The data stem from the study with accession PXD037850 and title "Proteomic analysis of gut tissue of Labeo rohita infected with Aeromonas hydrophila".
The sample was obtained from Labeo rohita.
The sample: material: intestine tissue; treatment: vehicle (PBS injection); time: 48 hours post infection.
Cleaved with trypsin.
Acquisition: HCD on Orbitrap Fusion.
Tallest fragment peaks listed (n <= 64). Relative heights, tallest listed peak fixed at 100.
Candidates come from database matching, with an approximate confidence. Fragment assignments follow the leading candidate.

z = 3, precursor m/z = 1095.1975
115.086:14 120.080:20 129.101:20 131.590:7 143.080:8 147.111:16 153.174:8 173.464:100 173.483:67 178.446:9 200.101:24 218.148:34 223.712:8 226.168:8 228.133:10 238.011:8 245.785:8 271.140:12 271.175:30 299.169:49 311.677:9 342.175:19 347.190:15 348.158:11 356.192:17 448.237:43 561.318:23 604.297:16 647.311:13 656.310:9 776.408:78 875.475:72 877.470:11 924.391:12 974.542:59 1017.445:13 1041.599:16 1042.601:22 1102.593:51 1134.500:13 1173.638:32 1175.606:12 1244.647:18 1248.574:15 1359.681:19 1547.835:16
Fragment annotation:
115.09  a1
120.08  imm. F
129.10  y1-18
143.08  b1
147.11  y1
200.10  b2
218.15  y2
228.13  NL internal
271.14  AAQ internal
271.18  a3
299.17  b3
342.18  GVGQ internal
347.19  y3
356.19  b4
448.24  y4
561.32  y5
647.31  b6
776.41  y7
875.48  y8
974.54  y9
1102.59  y10
1173.64  y11
Interpretation: (carb)-VGVGQYSNNANLEAEFSTDAAQVVSQITEAK - 0.85
Mods: carbamylation on the N-terminus; Chemical formula: C139H219N39O53; Calculated mass: 3282.5640 Da; Precursor error: +2.0 ppm; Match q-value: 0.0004; From protein: Tryptophan 2,3-dioxygenase (TDO2, A0A498NRY6); Protein's organism: Labeo rohita; Residues the ladder does not order: Q5-Y6, S7-A20, S25-Q26